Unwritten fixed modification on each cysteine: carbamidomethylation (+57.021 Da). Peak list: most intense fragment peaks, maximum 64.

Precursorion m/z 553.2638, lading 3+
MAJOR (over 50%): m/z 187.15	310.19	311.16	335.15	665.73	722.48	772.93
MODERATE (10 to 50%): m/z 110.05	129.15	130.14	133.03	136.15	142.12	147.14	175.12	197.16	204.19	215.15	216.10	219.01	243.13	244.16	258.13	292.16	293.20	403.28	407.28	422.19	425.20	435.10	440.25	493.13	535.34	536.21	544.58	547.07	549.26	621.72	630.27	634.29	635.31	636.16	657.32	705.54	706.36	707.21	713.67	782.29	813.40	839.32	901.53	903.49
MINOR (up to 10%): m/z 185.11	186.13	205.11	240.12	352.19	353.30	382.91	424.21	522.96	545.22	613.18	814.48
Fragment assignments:
immonium H: 110.05
y1-18: 129.15
y1: 147.14
a2: 187.15
b2-18: 197.16
b2: 215.15
y2-17: 258.13
b3-18: 310.19
y3: 435.10
y8(2+): 545.22
y4: 549.26
y10(2+): 630.27
y11(2+): 665.73
y12(2+): 722.48
y13(2+): 772.93
Likeliest peptide: ITIAGNHCEINCQK
Confidence: near certain
Other possibilities: none in contention
Monoisotopic mass: 1656.7712 Da
Precursor error: -1.0 ppm
Share of listed intensity explained: 42%
Backbone bonds with an ion: 8 of 13
Stretches of unproven order: G5-N6, H7-I10, C12-Q13

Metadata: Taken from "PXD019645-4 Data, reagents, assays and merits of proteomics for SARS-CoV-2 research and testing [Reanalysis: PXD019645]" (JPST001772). Protease used: trypsin. The mass spectrometer used for acquisition was Orbitrap Fusion Lumos. Fragment masses are of low resolution, good to about 0.5 m/z.